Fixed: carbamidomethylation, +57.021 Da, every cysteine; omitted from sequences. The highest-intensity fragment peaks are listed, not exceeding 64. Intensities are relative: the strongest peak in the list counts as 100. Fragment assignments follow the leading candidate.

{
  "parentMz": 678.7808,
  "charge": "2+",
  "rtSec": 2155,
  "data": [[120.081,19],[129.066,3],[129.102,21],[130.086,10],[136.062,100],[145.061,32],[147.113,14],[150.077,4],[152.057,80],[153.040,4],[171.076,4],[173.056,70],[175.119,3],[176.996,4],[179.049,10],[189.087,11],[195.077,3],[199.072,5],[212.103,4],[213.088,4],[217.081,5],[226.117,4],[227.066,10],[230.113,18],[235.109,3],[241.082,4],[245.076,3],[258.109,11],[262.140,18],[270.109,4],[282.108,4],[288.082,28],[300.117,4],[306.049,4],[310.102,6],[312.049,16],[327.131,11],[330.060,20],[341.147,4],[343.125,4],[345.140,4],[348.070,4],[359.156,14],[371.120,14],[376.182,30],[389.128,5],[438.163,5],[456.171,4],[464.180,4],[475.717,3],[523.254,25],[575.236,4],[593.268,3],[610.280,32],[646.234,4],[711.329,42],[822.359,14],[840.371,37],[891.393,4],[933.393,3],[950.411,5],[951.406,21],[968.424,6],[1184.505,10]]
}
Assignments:
147.113 → y1 +K
262.140 → y2 +D
376.182 → y3 +N
523.254 → y4 +F
610.280 → y5 +S
711.329 → y6 +T
840.371 → y7 +E
968.424 → y8 +Q
1184.505 → y10 +DT
173.056 → b1 +[Carbamyl]-E
288.082 → b2 +D
389.128 → b3 +T
646.234 → b5 +QE
129.102 → y1-H2O
130.086 → y1-NH3
359.156 → y3-NH3
822.359 → y7-H2O
950.411 → y8-H2O
951.406 → y8-NH3
475.717 → y8-H2O²⁺
371.120 → b3-H2O
145.061 → a1
171.076 → TS-H2O internal
189.087 → TS internal
199.072 → DT-H2O internal
212.103 → TQ-H2O internal
217.081 → DT internal
230.113 → TQ internal
235.109 → SF internal
258.109 → QE internal
327.131 → DTQ-H2O internal
345.140 → DTQ internal
464.180 → SFND internal
120.081 → imm F
Assignment: [Carbamyl]-EDTQETSFNDK (0.90)
PTMs: carbamylation on the N-terminus; Formula: C54H81N15O26; Mass error: -0.5 ppm; Bond coverage: 10 of 10; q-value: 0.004; Source protein: Neutrophilic granule protein (Ngp, O08692); Protein positions: 122-132; Protein's organism: Mus musculus

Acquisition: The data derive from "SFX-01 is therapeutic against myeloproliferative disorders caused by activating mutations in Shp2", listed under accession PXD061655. Organism of origin: Mus musculus. The sample: material: CD11b+ myeloid bone marrow cells; genotype: Ptpn11 D61G heterozygous; time: 2 h; medium: serum-free medium; extract: TiO2-enriched phosphopeptides. Proteolysis was carried out with trypsin. Instrument | Q Exactive.